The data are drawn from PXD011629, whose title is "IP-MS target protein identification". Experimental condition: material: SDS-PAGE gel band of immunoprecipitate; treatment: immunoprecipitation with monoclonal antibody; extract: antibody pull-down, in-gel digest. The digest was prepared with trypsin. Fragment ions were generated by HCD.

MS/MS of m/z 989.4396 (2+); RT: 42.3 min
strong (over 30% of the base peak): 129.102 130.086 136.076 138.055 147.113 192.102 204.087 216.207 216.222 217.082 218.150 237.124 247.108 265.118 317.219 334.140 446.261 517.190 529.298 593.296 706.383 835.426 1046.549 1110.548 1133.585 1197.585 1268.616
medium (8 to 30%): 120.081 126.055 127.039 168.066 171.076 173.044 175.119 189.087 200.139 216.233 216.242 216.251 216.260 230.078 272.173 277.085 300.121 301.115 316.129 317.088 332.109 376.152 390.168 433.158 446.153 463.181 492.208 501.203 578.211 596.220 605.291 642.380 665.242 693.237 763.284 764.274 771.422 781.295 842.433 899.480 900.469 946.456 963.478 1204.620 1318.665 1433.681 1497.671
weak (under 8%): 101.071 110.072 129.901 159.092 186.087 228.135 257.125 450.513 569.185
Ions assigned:
m/z 147.11: y1 +K
m/z 218.15: y2 +A
m/z 317.22: y3 +V
m/z 446.26: y4 +E
m/z 593.30: y5 +M[Oxidation]
m/z 706.38: y6 +I
m/z 835.43: y7 +E
m/z 963.48: y8 +Q
m/z 1110.55: y9 +F
m/z 1197.59: y10 +S
m/z 1268.62: y11 +A
m/z 1497.67: y13 +DN
m/z 265.12: b2 +YT
m/z 596.22: b5 +SED
m/z 781.30: b7 +NA
m/z 129.10: y1-H2O
m/z 130.09: y1-NH3
m/z 200.14: y2-H2O
m/z 529.30: y5-CH4SO
m/z 642.38: y6-CH4SO
m/z 771.42: y7-CH4SO
m/z 899.48: y8-CH4SO
m/z 946.46: y8-NH3
m/z 1046.55: y9-CH4SO
m/z 1133.59: y10-CH4SO
m/z 1204.62: y11-CH4SO
m/z 1318.67: y12-CH4SO
m/z 1433.68: y13-CH4SO
m/z 247.11: b2-H2O
m/z 334.14: b3-H2O
m/z 463.18: b4-H2O
m/z 578.21: b5-H2O
m/z 693.24: b6-NH3
m/z 763.28: b7-H2O
m/z 764.27: b7-NH3
m/z 237.12: a2
m/z 171.08: int TS-H2O
m/z 186.09: int NA
m/z 189.09: int TS
m/z 217.08: int SE
m/z 230.08: int DN
m/z 277.09: int M[Oxidation]E
m/z 301.12: int DNA
m/z 332.11: int SED
m/z 376.15: int M[Oxidation]EV
m/z 390.17: int EIM[Oxidation]
m/z 433.16: int TSED
m/z 446.15: int SEDN
m/z 492.21: int SFQE
m/z 101.07: imm. Q
m/z 120.08: imm. F
m/z 136.08: imm. Y
Sequence: YTSEDNASFQEIM[Oxidation]EVAK (99%)
Modifications: oxidation on M13; Chemical formula: C84H128N20O33S; Theoretical neutral mass: 1976.8673 Da; Matched intensity: 72%; Backbone bonds with an ion: 14 of 16; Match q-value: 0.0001; Protein's organism: Homo sapiens; Observed mass: 1976.865 Da